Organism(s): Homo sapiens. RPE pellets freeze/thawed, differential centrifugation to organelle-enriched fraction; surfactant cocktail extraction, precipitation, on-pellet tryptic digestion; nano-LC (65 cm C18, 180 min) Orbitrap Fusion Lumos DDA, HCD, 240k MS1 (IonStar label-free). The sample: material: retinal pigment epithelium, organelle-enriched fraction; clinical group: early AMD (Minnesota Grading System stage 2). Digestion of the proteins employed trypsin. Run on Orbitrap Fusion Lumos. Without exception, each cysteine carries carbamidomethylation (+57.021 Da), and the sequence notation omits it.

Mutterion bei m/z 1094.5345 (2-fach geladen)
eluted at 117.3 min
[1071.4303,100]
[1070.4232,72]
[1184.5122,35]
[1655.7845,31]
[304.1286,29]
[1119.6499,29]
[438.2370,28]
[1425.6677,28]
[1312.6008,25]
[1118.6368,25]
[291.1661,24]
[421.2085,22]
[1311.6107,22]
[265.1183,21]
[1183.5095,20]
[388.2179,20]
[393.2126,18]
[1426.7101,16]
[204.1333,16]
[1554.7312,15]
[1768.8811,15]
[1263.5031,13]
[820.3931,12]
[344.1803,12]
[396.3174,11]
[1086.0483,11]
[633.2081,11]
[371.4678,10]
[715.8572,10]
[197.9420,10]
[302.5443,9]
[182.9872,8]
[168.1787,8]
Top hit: YTGVLTELKLPCEMDFSGK [90%]
Theoretical neutral mass: 2187.0592 Da
Precursor error: -2.2 ppm
Intensity explained: 46%
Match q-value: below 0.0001
Observed mass: 2187.054 Da
Marked peaks:
[1071.4303,100] = ?
[1070.4232,72] = y9
[1184.5122,35] = ?
[1655.7845,31] = ?
[304.1286,29] = b3-H2O
[1119.6499,29] = b10 isotope
[438.2370,28] = y4
[1425.6677,28] = ?
[1312.6008,25] = ?
[1118.6368,25] = b10
[291.1661,24] = y3
[421.2085,22] = b4
[1311.6107,22] = y11
[265.1183,21] = b2
[1183.5095,20] = y10
[388.2179,20] = ?
[393.2126,18] = a4
[1426.7101,16] = ?
[204.1333,16] = y2
[1554.7312,15] = ?
[1768.8811,15] = ?
[1263.5031,13] = ?
[820.3931,12] = ?
[344.1803,12] = internal-LTE
[396.3174,11] = ?
[1086.0483,11] = ?
[633.2081,11] = ?
[371.4678,10] = ?
[715.8572,10] = ?
[197.9420,10] = ?
[302.5443,9] = ?
[182.9872,8] = ?
[168.1787,8] = ?